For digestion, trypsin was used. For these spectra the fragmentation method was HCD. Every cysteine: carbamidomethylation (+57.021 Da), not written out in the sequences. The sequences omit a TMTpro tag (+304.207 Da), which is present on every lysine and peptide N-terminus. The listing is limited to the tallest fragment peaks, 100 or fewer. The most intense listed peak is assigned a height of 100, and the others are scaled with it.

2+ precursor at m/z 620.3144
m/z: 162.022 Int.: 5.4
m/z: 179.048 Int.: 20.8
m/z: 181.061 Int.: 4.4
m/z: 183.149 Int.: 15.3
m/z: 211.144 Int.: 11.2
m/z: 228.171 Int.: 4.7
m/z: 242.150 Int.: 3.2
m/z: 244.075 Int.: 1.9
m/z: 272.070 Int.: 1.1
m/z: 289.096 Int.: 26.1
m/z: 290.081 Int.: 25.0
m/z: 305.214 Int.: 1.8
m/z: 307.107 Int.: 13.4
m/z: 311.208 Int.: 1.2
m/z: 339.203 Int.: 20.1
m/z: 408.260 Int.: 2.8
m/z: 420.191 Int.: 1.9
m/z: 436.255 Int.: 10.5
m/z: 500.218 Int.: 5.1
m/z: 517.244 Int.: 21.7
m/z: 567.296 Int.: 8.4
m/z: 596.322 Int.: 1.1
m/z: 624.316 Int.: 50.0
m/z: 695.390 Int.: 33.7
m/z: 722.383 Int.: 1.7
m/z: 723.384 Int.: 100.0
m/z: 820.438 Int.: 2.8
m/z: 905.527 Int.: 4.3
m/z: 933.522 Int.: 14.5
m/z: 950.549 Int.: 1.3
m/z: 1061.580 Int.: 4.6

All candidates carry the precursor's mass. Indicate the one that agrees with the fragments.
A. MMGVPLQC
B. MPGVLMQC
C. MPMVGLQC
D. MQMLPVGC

Best fit: A
Series b and y, matched ions: 11 for A, 5 for B, 7 for C and 3 for D.

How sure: 99%
Identified fragments: 179.05: y1 | 307.11: y2 | 420.19: y3 | 517.24: y4 | 436.26: b1 | 567.30: b2 | 624.32: b3 | 723.38: b4 | 820.44: b5 | 933.52: b6 | 1061.58: b7 | 289.10: y2-H2O | 290.08: y2-NH3 | 500.22: y4-NH3 | 408.26: a1 | 596.32: a3 | 695.39: a4 | 905.53: a6 | 183.15: internal PL-CO | 211.14: internal PL | 242.15: internal LQ | 339.20: internal PLQ | 305.21: whole tag